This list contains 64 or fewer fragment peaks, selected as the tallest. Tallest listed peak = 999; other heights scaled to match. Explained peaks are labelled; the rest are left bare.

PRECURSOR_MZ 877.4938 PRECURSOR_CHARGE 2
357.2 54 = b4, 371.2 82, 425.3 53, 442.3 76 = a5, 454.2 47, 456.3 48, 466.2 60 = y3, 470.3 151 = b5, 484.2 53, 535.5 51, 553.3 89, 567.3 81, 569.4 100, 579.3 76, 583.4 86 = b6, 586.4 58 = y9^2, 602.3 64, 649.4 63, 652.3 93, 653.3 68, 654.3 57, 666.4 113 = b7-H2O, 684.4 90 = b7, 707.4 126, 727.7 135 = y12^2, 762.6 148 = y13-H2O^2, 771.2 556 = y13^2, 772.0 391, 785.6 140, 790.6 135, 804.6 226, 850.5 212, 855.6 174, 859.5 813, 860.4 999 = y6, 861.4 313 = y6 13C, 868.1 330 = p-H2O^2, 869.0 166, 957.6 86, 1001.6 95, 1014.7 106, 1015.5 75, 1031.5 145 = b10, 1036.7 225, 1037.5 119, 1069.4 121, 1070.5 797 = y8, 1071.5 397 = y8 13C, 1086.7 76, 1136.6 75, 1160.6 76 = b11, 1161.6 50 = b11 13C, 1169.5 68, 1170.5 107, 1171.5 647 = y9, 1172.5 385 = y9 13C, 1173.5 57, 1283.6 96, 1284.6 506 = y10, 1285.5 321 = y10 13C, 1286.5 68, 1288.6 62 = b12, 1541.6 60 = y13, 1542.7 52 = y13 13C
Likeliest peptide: IVSGIITPIHEQWEK[+4.0251] 99%
Modifications: a SILAC label on K15; Intensity explained: 58%; Bonds covered: 10 of 14; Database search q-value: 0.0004; Source protein: Proteasome inhibitor PI31 subunit (PSMF1, Q92530); Location: 134-148; Species: Homo sapiens

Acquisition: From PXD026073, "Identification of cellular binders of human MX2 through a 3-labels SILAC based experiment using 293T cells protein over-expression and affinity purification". The sample was taken from Homo sapiens. The study searches for cellular proteins that bind the interferon-induced antiviral protein MX2 in human 293T cells. Tagged MX2, MX1, the MX2 R11-13A mutant, GFP or GFP fused to the MX2 amino-terminal domain, or empty vector were over-expressed in cells labelled by 3-plex SILAC, affinity purified, pooled and compared by binding protein ratios. Sample details: strain: 293T; material: cell lysate; extract: streptavidin affinity purification. Protein digestion was performed with trypsin. Analysis was carried out on LTQ Orbitrap Velos. Expect fragment mass errors of up to 0.5 m/z.